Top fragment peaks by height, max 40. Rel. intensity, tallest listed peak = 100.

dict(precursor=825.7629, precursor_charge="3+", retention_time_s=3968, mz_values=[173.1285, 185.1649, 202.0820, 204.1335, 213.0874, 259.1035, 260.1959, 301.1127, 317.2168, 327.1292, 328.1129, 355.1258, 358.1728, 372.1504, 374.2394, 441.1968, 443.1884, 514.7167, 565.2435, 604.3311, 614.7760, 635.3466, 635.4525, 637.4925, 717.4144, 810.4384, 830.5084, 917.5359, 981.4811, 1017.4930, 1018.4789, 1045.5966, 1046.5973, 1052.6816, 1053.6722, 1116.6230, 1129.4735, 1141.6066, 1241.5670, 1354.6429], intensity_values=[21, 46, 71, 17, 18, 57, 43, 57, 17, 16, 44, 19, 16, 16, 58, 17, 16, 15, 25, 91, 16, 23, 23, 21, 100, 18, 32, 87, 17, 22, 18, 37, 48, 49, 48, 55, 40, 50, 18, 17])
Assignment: ANDAAGDGTTTATVLAQSIITEGLK[Carbamidomethyl]
Match probability: 35%
Observed mass: 2474.267 Da
Marked peaks: 204.13 -> y1, 301.11 -> b3, 317.22 -> y2, 355.13 -> b4-NH3, 372.15 -> b4, 374.24 -> y3, 443.19 -> b5, 604.33 -> y5, 717.41 -> y6, 830.51 -> y7, 917.54 -> y8, 1045.60 -> y9, 1046.60 -> y9 M+1, 1116.62 -> y10, 1129.47 -> b13-H2O

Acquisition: Enzymatic digestion was performed using trypsin. MS instrument: Q Exactive HF | fragmentation: HCD.